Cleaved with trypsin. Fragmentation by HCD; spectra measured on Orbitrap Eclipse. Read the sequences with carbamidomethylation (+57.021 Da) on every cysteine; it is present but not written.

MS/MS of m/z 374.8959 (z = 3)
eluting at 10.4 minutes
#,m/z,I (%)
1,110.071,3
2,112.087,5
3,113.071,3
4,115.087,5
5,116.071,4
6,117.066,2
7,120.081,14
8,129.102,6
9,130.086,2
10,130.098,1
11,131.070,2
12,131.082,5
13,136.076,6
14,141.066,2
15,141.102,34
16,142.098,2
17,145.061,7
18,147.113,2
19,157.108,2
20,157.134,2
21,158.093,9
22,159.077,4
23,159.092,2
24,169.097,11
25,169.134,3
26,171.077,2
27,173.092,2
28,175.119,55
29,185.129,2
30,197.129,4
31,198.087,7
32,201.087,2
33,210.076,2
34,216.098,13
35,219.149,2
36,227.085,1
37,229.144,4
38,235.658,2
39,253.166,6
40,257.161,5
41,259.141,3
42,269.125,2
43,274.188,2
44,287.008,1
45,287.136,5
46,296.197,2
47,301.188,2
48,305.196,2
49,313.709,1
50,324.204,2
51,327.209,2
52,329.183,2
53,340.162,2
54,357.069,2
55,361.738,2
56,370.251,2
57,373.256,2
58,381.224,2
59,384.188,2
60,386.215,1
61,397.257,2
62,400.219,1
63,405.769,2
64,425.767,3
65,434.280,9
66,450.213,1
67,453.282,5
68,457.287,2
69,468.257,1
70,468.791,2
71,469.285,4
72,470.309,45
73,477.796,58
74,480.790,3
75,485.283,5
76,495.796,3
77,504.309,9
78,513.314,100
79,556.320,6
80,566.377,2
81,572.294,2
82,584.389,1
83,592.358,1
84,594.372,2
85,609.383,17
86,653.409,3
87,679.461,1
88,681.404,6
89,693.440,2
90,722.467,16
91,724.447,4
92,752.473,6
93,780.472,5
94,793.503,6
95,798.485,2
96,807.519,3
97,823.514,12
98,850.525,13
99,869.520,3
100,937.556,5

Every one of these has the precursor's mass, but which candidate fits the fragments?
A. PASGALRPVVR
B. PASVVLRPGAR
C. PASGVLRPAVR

PASGALRPVVR, labeled A. Number of matched b and y ions: 13 for A, 6 for B and 8 for C.

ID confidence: 99%
Peak identities: {"112.087": "immonium R-NH3", "117.066": "int SG-CO", "131.082": "int AS-CO", "141.066": "int AS-H2O", "141.102": "a2", "145.061": "int SG", "157.108": "y1-H2O", "157.134": "int AL-CO", "158.093": "y1-NH3", "159.077": "int AS", "169.097": "b2", "169.134": "int PV-CO", "175.119": "y1", "185.129": "int AL", "197.129": "int PV", "198.087": "int ASG-H2O", "216.098": "int ASG", "235.658": "y4^2", "257.161": "y2-NH3", "274.188": "y2", "287.136": "int ASGA", "296.197": "int PVV", "305.196": "y5-NH3^2", "313.709": "y5^2", "329.183": "int SGAL", "361.738": "y6-NH3^2", "370.251": "y6^2", "373.256": "y3", "384.188": "b5", "397.257": "y7-NH3^2", "405.769": "y7^2", "425.767": "y8-NH3^2", "434.280": "y8^2", "453.282": "y4-NH3", "468.791": "y9-H2O^2", "469.285": "y9-NH3^2", "470.309": "y4", "477.796": "y9^2", "504.309": "y10-H2O^2", "513.314": "y10^2", "609.383": "y5-NH3", "722.467": "y6-NH3", "793.503": "y7-NH3", "850.525": "y8-NH3", "937.556": "y9-NH3"}